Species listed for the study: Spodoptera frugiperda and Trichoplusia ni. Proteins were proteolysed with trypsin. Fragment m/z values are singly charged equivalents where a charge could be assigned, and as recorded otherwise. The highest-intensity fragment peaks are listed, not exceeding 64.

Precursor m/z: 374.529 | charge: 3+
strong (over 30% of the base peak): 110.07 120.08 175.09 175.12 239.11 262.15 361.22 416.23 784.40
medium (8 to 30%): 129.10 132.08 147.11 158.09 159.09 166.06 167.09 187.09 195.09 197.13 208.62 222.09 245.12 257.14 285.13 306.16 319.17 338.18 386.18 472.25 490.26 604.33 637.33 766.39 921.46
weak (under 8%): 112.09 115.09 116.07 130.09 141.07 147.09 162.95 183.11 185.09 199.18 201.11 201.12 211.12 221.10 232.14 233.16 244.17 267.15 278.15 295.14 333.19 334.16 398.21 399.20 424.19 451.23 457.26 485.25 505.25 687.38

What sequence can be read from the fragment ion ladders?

Since the precursor at m/z 374.529 has charge 3+, its neutral mass is 1120.565 Da.

y ladder, read from the C-terminal end, beginning with water plus a proton (19.018):
y1 175.12: +156.10 = R
y2 262.15: +87.03 = S
y3 361.22: +99.07 = V
y4 490.26: +129.04 = E
y5 637.33: +147.07 = F
y6 784.40: +147.07 = F
y7 921.46: +137.06 = H
What remains between the final y ion and the whole peptide (MH+)? 200.11 = a gap (could be L/I + S, or T + V, in either order)

b series, read from the N-terminus, starting from a proton (1.007):
b2 201.12: +200.11 = a gap (could be L/I + S, or T + V, in either order)
b3 338.18: +137.06 = H
b4 485.25: +147.07 = F

Putting the steps together: [gap 200.11]HFFEVSR. This is not a full sequence.

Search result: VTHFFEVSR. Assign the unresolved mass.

The gap of 200.11 is VT, calculated 200.116.
Peptide mass: 1120.567 Da (calculated).

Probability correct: 0.99
Labelled peaks:
* 110.07 = immonium H
* 112.09 = immonium R-NH3
* 120.08 = immonium F
* 158.09 = y1-NH3
* 175.12 = y1
* 183.11 = b2-H2O
* 201.12 = b2
* 211.12 = internal TH-CO
* 221.10 = internal TH-H2O
* 239.11 = internal TH
* 245.12 = y2-NH3
* 257.14 = internal HF-CO
* 262.15 = y2
* 267.15 = internal FF-CO
* 285.13 = internal HF
* 295.14 = internal FF
* 319.17 = y5^2+
* 338.18 = b3
* 361.22 = y3
* 386.18 = internal THF
* 424.19 = internal FFE
* 457.26 = a4
* 472.25 = y4-H2O
* 485.25 = b4
* 490.26 = y4
* 637.33 = y5
* 766.39 = y6-H2O
* 784.40 = y6
* 921.46 = y7